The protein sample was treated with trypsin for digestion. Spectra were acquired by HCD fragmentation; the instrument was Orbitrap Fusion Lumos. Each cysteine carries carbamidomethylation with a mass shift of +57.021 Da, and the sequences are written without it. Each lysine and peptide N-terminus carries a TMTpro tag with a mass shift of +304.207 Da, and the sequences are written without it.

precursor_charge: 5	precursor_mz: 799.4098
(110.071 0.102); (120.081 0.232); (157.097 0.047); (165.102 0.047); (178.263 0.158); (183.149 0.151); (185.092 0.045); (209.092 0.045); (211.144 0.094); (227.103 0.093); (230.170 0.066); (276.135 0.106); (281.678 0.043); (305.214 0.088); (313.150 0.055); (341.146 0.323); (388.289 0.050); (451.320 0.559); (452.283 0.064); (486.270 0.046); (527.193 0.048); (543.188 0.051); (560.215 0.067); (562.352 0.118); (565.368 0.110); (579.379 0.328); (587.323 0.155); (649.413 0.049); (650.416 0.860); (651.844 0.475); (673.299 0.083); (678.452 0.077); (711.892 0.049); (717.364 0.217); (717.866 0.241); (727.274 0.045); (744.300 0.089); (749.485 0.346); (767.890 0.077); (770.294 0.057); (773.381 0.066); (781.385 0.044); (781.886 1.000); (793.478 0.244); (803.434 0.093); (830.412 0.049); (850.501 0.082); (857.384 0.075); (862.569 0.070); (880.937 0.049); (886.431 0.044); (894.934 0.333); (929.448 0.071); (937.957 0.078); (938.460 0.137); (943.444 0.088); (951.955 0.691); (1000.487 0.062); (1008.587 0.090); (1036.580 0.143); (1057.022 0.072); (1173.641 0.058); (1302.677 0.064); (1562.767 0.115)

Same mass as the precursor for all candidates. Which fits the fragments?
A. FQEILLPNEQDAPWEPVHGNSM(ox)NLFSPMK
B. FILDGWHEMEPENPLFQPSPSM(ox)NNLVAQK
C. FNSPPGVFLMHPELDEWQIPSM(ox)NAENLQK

B
Totals of matched b and y ions: 3 for A, 24 for B and 3 for C.

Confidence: confident, 99%
Fragment assignments: 781.886 (b10(2+)), 650.416 (y3), 951.955 (b13(2+)), 451.320 (y1), 651.844 (b8(2+)), 749.485 (y4), 894.934 (b12(2+)), 579.379 (y2), 341.146 (internal PEN), 793.478 (b4), 717.866 (b9(2+) 13C), 120.081 (F immonium), 717.364 (b9(2+)), 587.323 (b7(2+)), 183.149 (internal PL-CO), 1036.580 (b6), 562.352 (y2-NH3), 1562.767 (b10), 565.368 (b2), 276.135 (internal FQ), 110.071 (H immonium), 211.144 (internal PL), 227.103 (internal EP), 803.434 (y12(2+)), 1008.587 (a6), 943.444 (b13-NH3(2+)), 305.214 (intact tag), 673.299 (internal PSM(ox)NNL), 850.501 (b5), 678.452 (b3), 1057.022 (b15(2+)), 862.569 (y5), 560.215 (internal PSM(ox)NN), 452.283 (b1), 1302.677 (b8), 1000.487 (b14(2+)), 1173.641 (b7), 313.150 (internal QPS), 830.412 (b11(2+)), 527.193 (internal HEME), 157.097 (internal PS-CO), 486.270 (internal PLFQ), 185.092 (internal PS), 209.092 (internal EP-H2O), 281.678 (y2-NH3(2+))